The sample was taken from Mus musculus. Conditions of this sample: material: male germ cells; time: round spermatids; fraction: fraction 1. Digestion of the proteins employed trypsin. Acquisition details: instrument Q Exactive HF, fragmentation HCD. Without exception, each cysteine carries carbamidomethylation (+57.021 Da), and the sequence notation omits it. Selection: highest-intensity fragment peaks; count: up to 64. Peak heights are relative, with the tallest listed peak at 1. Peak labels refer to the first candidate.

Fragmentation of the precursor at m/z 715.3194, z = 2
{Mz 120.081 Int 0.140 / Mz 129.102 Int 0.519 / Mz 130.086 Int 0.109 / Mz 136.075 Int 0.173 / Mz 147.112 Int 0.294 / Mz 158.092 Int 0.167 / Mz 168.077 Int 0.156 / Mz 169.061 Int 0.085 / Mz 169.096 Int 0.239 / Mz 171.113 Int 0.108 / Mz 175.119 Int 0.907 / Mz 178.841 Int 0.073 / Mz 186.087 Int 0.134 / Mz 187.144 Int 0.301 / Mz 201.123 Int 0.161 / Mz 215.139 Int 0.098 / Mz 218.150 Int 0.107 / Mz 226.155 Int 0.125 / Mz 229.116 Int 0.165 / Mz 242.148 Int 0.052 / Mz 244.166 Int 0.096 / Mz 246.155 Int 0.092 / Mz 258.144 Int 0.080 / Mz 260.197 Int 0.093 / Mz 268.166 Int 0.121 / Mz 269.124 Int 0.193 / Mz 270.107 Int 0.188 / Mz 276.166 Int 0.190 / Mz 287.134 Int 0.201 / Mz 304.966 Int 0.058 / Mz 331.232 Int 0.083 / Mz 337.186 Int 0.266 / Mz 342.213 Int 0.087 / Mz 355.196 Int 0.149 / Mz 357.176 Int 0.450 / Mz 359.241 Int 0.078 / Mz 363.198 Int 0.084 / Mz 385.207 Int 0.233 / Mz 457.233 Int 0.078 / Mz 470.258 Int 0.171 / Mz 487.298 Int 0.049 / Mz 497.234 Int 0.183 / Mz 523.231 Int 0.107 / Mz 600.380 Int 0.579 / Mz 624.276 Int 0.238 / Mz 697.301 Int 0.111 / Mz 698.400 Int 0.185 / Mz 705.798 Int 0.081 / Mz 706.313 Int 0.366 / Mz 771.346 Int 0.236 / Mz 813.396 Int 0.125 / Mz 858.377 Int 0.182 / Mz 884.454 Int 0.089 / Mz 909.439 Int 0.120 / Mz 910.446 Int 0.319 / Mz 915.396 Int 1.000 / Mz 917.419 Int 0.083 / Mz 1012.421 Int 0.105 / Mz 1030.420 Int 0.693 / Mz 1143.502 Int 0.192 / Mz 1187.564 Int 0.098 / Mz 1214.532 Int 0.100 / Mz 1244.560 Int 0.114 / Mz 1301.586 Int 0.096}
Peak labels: {"y1": 175.119, "y2": 276.166, "y3": 363.198, "y4": 523.231, "y5": 624.276, "y6": 771.346, "y7": 858.377, "y8": 915.396, "y9": 1030.420, "y10": 1143.502, "y11": 1244.560, "y12": 1301.586, "b2": 186.087, "b3": 287.134, "y9-H2O": 1012.421, "b2-H2O": 168.077, "b2-NH3": 169.061, "b3-H2O": 269.124, "b3-NH3": 270.107, "b5-H2O": 497.234, "a2": 158.092, "precursor-H2O++": 706.313, "int(TL-CO)": 187.144, "int(LD-CO)": 201.123, "int(TL)": 215.139, "int(LD)": 229.116, "immonium F": 120.081}
Peptide call: QGTLDGSFTCSTR
Est. probability: 99%
Elemental formula: C57H92N18O23S
Calculated mass: 1428.6303 Da
Precursor error: -4.3 ppm
Bonds covered: 12 of 12
Protein: Sentrin-specific protease 1 (Senp1, P59110)
Taxon: Mus musculus